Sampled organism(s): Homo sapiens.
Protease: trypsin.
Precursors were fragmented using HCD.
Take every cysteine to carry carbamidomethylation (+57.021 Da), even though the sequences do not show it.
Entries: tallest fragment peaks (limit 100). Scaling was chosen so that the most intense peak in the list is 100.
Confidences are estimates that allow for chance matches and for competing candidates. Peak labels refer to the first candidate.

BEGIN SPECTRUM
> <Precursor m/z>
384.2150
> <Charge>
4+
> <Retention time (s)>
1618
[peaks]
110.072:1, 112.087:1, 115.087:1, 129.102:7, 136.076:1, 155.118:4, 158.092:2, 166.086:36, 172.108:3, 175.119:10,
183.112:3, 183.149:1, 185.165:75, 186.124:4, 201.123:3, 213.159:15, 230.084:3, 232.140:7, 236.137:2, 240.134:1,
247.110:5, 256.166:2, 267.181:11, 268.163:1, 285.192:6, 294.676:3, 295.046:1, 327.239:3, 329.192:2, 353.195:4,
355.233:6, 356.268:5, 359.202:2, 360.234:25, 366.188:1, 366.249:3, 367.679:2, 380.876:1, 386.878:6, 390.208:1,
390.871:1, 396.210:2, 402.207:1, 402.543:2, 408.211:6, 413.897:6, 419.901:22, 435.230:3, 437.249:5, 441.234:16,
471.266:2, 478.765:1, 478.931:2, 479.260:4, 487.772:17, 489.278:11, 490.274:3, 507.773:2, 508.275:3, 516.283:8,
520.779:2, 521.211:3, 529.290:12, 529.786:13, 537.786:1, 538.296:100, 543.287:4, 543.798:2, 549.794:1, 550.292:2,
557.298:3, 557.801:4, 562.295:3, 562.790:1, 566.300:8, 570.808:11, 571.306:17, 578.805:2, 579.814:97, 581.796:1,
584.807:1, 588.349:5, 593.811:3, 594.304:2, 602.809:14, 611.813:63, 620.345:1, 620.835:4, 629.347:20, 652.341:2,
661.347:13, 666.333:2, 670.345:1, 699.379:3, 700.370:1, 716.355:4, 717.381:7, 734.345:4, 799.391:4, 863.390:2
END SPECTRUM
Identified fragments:
175.12 y(1) +R
232.14 y(2) +G
360.23 y(3) +K
489.28 y(4) +E
588.35 y(5) +V
294.68 y(5)^2
717.38 y(6) +E
437.25 y(7)^2 +R
487.77 y(8)^2 +T
538.30 y(9)^2 +T
611.81 y(10)^2 +M[Oxidation]
408.21 y(10)^3
441.23 y(11)^3 +V
478.93 y(12)^3 +I
213.16 b(2) +VI
158.09 y(1)-NH3
172.11 y(3)-NH3^2
471.27 y(4)-H2O
236.14 y(4)-H2O^2
699.38 y(6)-H2O
478.77 y(8)-H2O^2
479.26 y(8)-NH3^2
529.29 y(9)-H2O^2
529.79 y(9)-NH3^2
579.81 y(10)-CH4SO^2
602.81 y(10)-H2O^2
652.34 y(11)-H2O^2
578.81 b(10)-H2O^2
185.17 a(2)
186.12 internal KG
247.11 internal VM[Oxidation]
359.20 internal TTR
112.09 immonium R-NH3
Rank 1: VIVM[Oxidation]TTREVEKGR, firm
Monoisotopic mass: 1532.8345 Da
Precursor error: -2.3 ppm
Backbone bonds with an ion: 12 of 12
Protein: Tyrosine-protein phosphatase non-receptor type 6 (PTPN6, P29350)
Taxon: Homo sapiens
Order not shown by the fragments: none